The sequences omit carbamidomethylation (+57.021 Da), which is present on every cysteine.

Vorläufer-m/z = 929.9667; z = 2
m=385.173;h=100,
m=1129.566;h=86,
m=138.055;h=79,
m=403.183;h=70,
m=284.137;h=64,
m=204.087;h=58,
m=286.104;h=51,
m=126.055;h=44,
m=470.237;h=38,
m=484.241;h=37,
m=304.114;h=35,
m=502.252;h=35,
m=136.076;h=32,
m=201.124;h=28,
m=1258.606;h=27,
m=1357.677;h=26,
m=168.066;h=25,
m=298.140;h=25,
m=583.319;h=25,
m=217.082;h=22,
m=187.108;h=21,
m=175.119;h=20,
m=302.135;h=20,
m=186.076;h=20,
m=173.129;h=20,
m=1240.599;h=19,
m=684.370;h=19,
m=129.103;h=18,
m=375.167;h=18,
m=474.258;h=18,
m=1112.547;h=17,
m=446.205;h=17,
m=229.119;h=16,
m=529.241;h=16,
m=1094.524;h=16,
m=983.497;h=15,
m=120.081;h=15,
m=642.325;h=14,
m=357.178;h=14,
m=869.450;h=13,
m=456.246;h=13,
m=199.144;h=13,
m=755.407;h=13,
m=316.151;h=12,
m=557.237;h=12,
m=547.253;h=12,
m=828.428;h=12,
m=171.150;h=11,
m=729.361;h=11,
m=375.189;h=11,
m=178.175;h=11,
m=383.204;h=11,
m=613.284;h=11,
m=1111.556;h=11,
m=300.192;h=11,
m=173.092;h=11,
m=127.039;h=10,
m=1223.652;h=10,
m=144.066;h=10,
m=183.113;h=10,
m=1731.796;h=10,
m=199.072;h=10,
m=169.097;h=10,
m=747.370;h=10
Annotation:
  284.137 y2 +HQ
  383.204 y3 +V
  470.237 y4 +S
  583.319 y5 +L
  684.370 y6 +T
  755.407 y7 +A
  869.450 y8 +N
  1129.566 y10 +PY
  1258.606 y11 +E
  1357.677 y12 +V
  187.108 b2 +VS
  302.135 b3 +D
  403.183 b4 +T
  502.252 b5 +V
  1111.556 y10-18
  1112.547 y10-17
  1240.599 y11-18
  169.097 b2-18
  385.173 b4-18
  484.241 b5-18
  375.189 a4
  474.258 a5
  171.150 internal-VV-28
  173.092 internal-AT
  173.129 internal-TV-28
  183.113 internal-TV-18
  199.072 internal-DT-18
  199.144 internal-VV
  201.124 internal-TV
  217.082 internal-DT
  229.119 internal-VE
  286.104 internal-SDT-18
  298.140 internal-DTV-18
  300.192 internal-TVV
  304.114 internal-SDT
  316.151 internal-DTV
  375.167 internal-PYN
  446.205 internal-PYNA
  547.253 internal-PYNAT
  136.076 imm. Y
Peptide matches:
#1 VSDTVVEPYNATLSVHQ (prob. 99%)
Mods: none
Molecular formula: C81H127N21O29
Calculated monoisotopic mass: 1857.9109 Da
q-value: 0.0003
Measured neutral mass: 1857.919 Da
Specificity: one end was not made by the enzyme

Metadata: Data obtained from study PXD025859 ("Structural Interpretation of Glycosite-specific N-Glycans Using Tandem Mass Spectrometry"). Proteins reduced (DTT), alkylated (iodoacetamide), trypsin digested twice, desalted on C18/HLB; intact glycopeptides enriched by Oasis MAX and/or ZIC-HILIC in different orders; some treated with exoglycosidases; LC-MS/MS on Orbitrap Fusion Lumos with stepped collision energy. Sample details: organism: Mus musculus; material: brain; treatment: sialidase. Proteins were digested with trypsin. Spectra were acquired by HCD fragmentation; the instrument was Orbitrap Fusion Lumos.